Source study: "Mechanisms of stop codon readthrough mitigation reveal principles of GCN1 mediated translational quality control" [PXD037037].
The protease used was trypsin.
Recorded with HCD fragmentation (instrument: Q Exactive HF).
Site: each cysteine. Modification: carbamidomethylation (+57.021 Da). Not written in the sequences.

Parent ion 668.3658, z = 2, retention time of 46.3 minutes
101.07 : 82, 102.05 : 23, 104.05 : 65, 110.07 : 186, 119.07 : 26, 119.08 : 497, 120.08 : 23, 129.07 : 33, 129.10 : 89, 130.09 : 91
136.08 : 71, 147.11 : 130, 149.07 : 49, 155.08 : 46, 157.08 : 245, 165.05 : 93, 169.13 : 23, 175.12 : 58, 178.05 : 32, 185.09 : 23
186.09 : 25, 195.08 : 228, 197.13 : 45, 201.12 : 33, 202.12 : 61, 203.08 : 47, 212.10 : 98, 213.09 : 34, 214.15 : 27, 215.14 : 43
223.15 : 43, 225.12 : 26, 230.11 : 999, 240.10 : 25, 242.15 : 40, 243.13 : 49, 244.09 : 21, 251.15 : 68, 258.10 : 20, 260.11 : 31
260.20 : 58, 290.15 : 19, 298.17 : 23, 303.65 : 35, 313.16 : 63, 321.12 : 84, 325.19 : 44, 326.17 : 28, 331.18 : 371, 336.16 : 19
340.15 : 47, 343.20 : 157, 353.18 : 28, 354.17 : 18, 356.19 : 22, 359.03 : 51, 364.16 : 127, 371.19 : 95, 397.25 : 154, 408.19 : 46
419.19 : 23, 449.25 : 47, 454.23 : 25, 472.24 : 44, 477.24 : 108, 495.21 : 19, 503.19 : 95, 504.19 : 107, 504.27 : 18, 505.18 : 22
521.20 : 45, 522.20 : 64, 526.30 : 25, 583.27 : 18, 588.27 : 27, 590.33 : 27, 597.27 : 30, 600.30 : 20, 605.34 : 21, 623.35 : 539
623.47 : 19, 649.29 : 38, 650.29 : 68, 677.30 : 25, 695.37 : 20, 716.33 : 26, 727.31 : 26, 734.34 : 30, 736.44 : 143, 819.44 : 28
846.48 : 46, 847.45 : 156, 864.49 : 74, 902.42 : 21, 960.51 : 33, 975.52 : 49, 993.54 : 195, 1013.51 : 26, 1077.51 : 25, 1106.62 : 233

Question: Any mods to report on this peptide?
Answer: No, none.

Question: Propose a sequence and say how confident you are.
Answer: TQLEQLPEHIK
Estimated probability: 99%

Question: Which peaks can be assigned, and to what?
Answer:
147.11 y1+
260.20 y2+
397.25 y3+
526.30 y4+
623.35 y5+
736.44 y6+
864.49 y7+
993.54 y8+
1106.62 y9+
230.11 b2+
343.20 b3+
472.24 b4+
600.30 b5+
129.10 y1-H2O+
130.09 y1-NH3+
605.34 y5-H2O+
846.48 y7-H2O+
975.52 y8-H2O+
212.10 b2-H2O+
213.09 b2-NH3+
325.19 b3-H2O+
326.17 b3-NH3+
454.23 b4-H2O+
583.27 b5-NH3+
695.37 b6-H2O+
202.12 a2+
214.15 QL-CO internal
215.14 LE-CO internal
223.15 HI-CO internal
225.12 LE-H2O internal
242.15 QL internal
243.13 LE internal
251.15 HI internal
353.18 QLE-H2O internal
364.16 PEH internal
371.19 QLE internal
477.24 LPEH internal
101.07 imm(Q)
102.05 imm(E)
110.07 imm(H)

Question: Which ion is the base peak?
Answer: The signal at m/z 230.11 corresponds to b2+, namely the first 2 residues (TQ), charge 1+.

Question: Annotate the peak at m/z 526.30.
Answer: That peak, m/z 526.30, is y4+: the last 4 residues (EHIK), charge 1+.